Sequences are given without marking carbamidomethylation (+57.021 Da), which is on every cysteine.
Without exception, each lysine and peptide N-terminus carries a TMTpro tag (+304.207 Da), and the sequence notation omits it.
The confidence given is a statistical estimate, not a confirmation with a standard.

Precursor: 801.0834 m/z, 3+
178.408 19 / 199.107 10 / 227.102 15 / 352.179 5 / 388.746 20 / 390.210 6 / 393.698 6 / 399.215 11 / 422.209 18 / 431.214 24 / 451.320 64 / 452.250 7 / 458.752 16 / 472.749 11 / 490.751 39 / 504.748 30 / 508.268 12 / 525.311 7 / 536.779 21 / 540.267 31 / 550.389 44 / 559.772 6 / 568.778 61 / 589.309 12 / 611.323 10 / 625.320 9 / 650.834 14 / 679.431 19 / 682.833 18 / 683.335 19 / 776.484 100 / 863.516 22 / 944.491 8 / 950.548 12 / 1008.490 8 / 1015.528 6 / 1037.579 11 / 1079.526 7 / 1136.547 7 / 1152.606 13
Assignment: M[+15.9949]HGGTGFAGIDSSSPEVK (0.99)
Precursor mass error: +1.8 ppm
Intensity explained: 80%
Backbone bonds with an ion: 15 of 17
Residues the ladder does not order: T5-G6
Fragment assignments:
178.408 19 [?] / 199.107 10 [int. PE-CO] / 227.102 15 [int. PE] / 352.179 5 [b4++] / 388.746 20 [y4++] / 390.210 6 [?] / 393.698 6 [b5-H2O++] / 399.215 11 [?] / 422.209 18 [b6-H2O++] / 431.214 24 [b6++] / 451.320 64 [y1+] / 452.250 7 [b1+] / 458.752 16 [?] / 472.749 11 [?] / 490.751 39 [?] / 504.748 30 [b7++] / 508.268 12 [?] / 525.311 7 [b2-CH4SO+] / 536.779 21 [?] / 540.267 31 [b8++] / 550.389 44 [y2+] / 559.772 6 [b9-H2O++] / 568.778 61 [b9++] / 589.309 12 [b2+] / 611.323 10 [?] / 625.320 9 [b10++] / 650.834 14 [?] / 679.431 19 [y3+] / 682.833 18 [b11++] / 683.335 19 [b11++ isotope] / 776.484 100 [y4+] / 863.516 22 [y5+] / 944.491 8 [b7-CH4SO+] / 950.548 12 [y6+] / 1008.490 8 [b7+] / 1015.528 6 [b8-CH4SO+] / 1037.579 11 [y7+] / 1079.526 7 [b8+] / 1136.547 7 [b9+] / 1152.606 13 [y8+]

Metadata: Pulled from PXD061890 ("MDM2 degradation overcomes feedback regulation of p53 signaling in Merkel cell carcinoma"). The sample under study is from Homo sapiens. Digestion of the proteins employed trypsin. The instrument in this experiment was Orbitrap Fusion Lumos; ions were fragmented by HCD.